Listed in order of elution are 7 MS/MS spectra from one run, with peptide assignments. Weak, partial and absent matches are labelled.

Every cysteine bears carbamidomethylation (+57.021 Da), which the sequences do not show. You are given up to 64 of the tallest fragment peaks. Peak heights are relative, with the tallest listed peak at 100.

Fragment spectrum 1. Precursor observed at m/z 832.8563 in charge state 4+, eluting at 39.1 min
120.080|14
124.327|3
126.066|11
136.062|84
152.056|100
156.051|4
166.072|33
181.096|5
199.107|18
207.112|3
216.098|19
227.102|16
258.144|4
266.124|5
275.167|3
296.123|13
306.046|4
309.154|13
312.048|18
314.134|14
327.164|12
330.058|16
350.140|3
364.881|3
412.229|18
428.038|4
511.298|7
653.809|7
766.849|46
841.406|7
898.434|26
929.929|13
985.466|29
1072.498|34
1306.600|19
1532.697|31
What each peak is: 275.167 -> y2+ +QK, 412.229 -> y3+ +H, 511.298 -> y4+ +V, 841.406 -> y7+ +SQD, 898.434 -> y8+ +G, 985.466 -> y9+ +S, 1072.498 -> y10+ +S, 1306.600 -> y12+ +SF, 653.809 -> y12++, 1532.697 -> y14+ +PE, 766.849 -> y14++, 929.929 -> y17++ +PTQ, 216.098 -> b2+ +TN, 258.144 -> y2-NH3+, 181.096 -> internal-PT-H2O, 199.107 -> internal-PT, 227.102 -> internal-PE, 266.124 -> internal-HQ, 296.123 -> internal-PES-H2O, 309.154 -> internal-PTQ-H2O, 314.134 -> internal-PES, 327.164 -> internal-PTQ, 120.080 -> imm F
Potential peptides:
- TNSDSALHQSTM[Oxidation]T[Phospho]PTQPESFSSGSQDVHQK, probability 30%
- TNSDS[Phospho]ALHQSTM[Oxidation]TPTQPESFSSGSQDVHQK, probability 15%
- TNS[Phospho]DSALHQSTM[Oxidation]TPTQPESFSSGSQDVHQK, probability 15%
- TNSDSALHQS[Phospho]TM[Oxidation]TPTQPESFSSGSQDVHQK, probability 15%
The fragments leave the site open.
Precursor neutral mass: 3327.396 Da

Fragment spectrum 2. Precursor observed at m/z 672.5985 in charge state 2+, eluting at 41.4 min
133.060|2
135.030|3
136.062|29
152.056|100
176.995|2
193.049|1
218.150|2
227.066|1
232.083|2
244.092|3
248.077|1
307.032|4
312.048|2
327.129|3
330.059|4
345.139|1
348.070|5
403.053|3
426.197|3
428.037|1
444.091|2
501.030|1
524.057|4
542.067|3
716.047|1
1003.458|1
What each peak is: none made
Potential peptides: not identified
Precursor neutral mass: 1343.182 Da

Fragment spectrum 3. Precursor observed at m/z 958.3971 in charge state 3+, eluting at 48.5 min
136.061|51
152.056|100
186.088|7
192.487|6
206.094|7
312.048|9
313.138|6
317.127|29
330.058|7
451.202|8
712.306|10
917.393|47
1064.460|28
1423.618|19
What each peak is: 917.393 -> y8+, 1064.460 -> y9+ +F, 1423.618 -> y12+ +PFD, 712.306 -> y12++, 317.127 -> b3+ +MGQ
Potential peptides:
- MGQAGSTISNS[Phospho]HAQPFDFPDDNQNSK, probability 15%
- MGQAGSTIS[Phospho]NSHAQPFDFPDDNQNSK, probability 15%
- MGQAGS[Phospho]TISNSHAQPFDFPDDNQNSK, probability 15%
- MGQAGST[Phospho]ISNSHAQPFDFPDDNQNSK, probability 10%
The fragments leave the site open.
Precursor neutral mass: 2872.169 Da

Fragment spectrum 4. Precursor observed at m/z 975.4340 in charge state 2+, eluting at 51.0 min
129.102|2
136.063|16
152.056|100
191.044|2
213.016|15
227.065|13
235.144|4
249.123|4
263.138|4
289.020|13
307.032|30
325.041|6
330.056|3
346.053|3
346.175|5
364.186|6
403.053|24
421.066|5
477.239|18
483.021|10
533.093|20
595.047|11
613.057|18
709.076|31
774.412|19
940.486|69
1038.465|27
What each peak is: 477.239 -> y5+, 774.412 -> y8+ +PSI, 1038.465 -> y10+ +PS[Phospho], 263.138 -> b2+ +VY, 364.186 -> b3+ +T, 940.486 -> y10-H3PO4+, 346.175 -> b3-H2O+, 235.144 -> a2+
Potential peptides:
- VYTFTDNAPS[Phospho]PSIGSASR, probability 90%
Elemental formula: C81H125N22O32P; Calculated monoisotopic mass: 1948.8568 Da; From protein: Zinc finger protein 608 (ZNF608, Q9ULD9); Precursor neutral mass: 1948.853 Da

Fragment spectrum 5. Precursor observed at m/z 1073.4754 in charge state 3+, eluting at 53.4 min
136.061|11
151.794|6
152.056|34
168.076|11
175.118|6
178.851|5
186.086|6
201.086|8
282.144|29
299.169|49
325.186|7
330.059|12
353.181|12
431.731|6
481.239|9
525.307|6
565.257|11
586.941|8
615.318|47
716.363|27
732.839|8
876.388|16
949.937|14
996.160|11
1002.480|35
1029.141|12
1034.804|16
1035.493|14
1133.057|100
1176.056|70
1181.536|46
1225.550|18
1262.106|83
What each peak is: 175.118 -> y1+ +R, 615.318 -> y5+, 716.363 -> y6+ +T, 876.388 -> y7+ +C, 186.086 -> b2+ +QG, 299.169 -> b3+ +L, 1225.550 -> y22-H3PO4++, 168.076 -> b2-H2O+, 282.144 -> b3-NH3+, 353.181 -> b4-NH3+, 481.239 -> b5-H2O+
Potential peptides:
- QGLAETAS[Phospho]PVAVS[Phospho]LRSDGSENLCTPQQSR, probability 25%
- QGLAETAS[Phospho]PVAVSLRS[Phospho]DGSENLCTPQQSR, probability 20%
- QGLAETAS[Phospho]PVAVSLRSDGS[Phospho]ENLCTPQQSR, probability 20%
- QGLAETASPVAVSLRS[Phospho]DGS[Phospho]ENLCTPQQSR, probability 5%
The fragments leave the site open.
Precursor neutral mass: 3217.404 Da

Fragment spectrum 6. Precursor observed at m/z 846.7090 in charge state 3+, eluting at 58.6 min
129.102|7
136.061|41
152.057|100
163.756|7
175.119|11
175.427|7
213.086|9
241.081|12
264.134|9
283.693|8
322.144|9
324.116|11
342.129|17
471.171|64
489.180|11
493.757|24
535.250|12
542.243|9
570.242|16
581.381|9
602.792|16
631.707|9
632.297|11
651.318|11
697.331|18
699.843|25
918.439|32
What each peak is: none made
Potential peptides: no reliable match
Precursor neutral mass: 2537.105 Da

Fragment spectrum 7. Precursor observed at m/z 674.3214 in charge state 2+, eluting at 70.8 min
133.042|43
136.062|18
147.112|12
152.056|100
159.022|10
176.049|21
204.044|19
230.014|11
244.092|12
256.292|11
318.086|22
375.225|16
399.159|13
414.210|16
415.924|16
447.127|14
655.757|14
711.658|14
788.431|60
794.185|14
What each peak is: none made
Potential peptides: no peptide assigned
Precursor neutral mass: 1346.628 Da

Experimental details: Biological source: Homo sapiens. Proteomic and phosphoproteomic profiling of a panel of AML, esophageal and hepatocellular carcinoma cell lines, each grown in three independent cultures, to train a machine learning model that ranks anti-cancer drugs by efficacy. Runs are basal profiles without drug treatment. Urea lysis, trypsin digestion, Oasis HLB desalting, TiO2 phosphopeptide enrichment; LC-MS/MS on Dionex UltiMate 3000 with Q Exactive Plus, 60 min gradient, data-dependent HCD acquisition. The sample: material: cancer cell line. Protease used: trypsin. Acquisition was done on Q Exactive Plus.